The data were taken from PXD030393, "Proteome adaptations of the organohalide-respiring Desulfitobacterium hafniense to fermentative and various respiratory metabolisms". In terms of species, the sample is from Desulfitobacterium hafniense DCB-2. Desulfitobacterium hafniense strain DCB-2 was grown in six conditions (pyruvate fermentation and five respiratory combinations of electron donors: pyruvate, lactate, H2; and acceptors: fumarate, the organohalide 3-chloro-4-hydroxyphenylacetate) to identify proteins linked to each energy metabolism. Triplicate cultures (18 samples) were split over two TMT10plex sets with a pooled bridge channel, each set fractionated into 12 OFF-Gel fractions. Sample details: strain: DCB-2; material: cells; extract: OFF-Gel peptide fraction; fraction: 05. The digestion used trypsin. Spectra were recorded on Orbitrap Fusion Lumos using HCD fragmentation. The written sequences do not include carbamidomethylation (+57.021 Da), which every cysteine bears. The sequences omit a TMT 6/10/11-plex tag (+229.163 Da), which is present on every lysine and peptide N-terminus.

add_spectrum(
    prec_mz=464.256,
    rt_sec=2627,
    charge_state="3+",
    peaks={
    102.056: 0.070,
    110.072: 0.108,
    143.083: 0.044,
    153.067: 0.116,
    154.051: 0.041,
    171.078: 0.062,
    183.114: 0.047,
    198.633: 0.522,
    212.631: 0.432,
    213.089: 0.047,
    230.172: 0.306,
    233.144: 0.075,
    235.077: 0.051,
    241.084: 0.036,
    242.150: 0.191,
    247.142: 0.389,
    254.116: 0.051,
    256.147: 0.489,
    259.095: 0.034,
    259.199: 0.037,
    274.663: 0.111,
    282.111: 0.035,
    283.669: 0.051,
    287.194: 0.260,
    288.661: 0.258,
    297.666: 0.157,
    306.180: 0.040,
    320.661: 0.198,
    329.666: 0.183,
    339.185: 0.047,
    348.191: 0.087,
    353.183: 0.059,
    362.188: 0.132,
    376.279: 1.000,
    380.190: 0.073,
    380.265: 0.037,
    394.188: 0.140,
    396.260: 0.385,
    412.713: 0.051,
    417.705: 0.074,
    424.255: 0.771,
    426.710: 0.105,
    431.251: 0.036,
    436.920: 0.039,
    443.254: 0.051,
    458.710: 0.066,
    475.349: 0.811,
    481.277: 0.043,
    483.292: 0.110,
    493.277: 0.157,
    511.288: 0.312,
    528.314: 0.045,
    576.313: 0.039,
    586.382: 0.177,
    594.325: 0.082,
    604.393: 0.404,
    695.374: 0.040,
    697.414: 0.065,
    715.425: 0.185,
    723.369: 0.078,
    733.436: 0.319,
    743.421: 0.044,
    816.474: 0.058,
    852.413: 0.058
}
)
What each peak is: 102.06 E immonium, 110.07 H immonium, 212.63 b2++, 230.17 intact tag, 235.08 int. SM[Oxidation], 241.08 int. EE-H2O, 247.14 b3-H2O++, 256.15 b3++, 259.10 int. EE, 259.20 a1, 287.19 b1, 320.66 b4-H2O++, 329.67 b4++, 376.28 y1, 394.19 b5++, 396.26 a2, 424.26 b2, 458.71 b6++, 475.35 y2, 483.29 a3, 493.28 b3-H2O, 511.29 b3, 586.38 y3-H2O, 594.33 b4-CH4SO, 604.39 y3, 715.43 y4-H2O, 723.37 b5-CH4SO, 733.44 y4, 816.47 y5-CH4SO, 852.41 b6-CH4SO
Peptide call: GHSM[Oxidation]EEVK, probability 0.99
Modifications: oxidation on M4
Monoisotopic mass: 1389.7328 Da
Bond coverage: 7 of 7
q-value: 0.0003
Measured neutral mass: 1389.746 Da